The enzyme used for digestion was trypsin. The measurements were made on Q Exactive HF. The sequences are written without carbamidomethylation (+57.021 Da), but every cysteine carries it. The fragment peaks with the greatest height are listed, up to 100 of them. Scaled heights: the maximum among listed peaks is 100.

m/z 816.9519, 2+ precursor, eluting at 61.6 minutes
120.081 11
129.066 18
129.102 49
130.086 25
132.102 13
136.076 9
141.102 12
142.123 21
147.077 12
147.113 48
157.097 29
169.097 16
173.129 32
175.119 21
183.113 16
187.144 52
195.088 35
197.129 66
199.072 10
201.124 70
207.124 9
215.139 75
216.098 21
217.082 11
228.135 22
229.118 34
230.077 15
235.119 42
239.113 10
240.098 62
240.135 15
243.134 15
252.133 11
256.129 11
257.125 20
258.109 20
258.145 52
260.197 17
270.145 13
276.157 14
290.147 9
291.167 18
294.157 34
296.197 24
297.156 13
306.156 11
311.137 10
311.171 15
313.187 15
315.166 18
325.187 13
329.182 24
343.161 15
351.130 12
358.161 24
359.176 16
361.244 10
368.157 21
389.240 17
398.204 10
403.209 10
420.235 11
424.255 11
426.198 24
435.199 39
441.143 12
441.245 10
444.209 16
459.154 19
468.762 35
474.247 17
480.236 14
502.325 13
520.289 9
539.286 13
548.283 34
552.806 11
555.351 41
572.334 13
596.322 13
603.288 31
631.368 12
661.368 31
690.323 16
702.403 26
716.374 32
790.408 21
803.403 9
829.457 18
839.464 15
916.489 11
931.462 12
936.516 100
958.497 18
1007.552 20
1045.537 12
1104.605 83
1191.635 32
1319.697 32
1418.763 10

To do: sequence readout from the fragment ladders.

Converting the precursor at m/z 816.9519 (2+) to neutral mass gives 1631.889 Da.

Beginning at water plus a proton (19.018), read the y ions from the C-terminus:
y1 147.113: +128.095 = K
y2 276.157: +129.044 = E
y3 389.240: +113.083 = L/I
y4 502.325: +113.085 = L/I
y5 631.368: +129.043 = E
y6 702.403: +71.035 = A
y7 839.464: +137.061 = H
y8 936.516: +97.052 = P
y9 1007.552: +71.036 = A
y10 1104.605: +97.053 = P
y11 1191.635: +87.030 = S
y? 1319.697: +128.062 = a gap that fits Q, or A + G (order open)
y? 1418.763: +99.066 = V
Last y ion to whole peptide (MH+): 214.13 = a gap that fits L/I + T (order open)

Partial sequence: <gap 214.13>V<gap 128.062>SPAPHAELLEK. Any L could be I.

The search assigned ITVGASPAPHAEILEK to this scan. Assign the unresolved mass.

The gap of 214.13 is IT, calculated 214.132.
The gap of 128.062 is GA, calculated 128.059.
The whole peptide comes to 1631.888 Da, against 1631.889 measured.

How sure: firm
Fragment assignments: y8 936.52; y10 1104.61; b2 215.14; b2-H2O 197.13; a2 187.14; y2-H2O 258.15; y1-H2O 129.10; y1 147.11; int. PHAE 435.20; y8 2+ 468.76; int. PHAEI 548.28; y13 1319.70; y11 1191.64; int. PAPHAE 603.29; int. PHAEIL 661.37; y6 702.40; y1-NH3 130.09; int. TVGA 329.18; b3-H2O 296.20; int. VGA 228.14; int. GAS 216.10; y9 1007.55; int. VGAS 315.17; int. PAPHA 474.25; y3 389.24; y7 839.46; y2 276.16; y4 502.33; y11 2+ 596.32; y5 631.37; y10 2+ 552.81; b5-H2O 424.26; int. ASP 256.13; int. APH 306.16; int. PAPH 403.21; y14 1418.76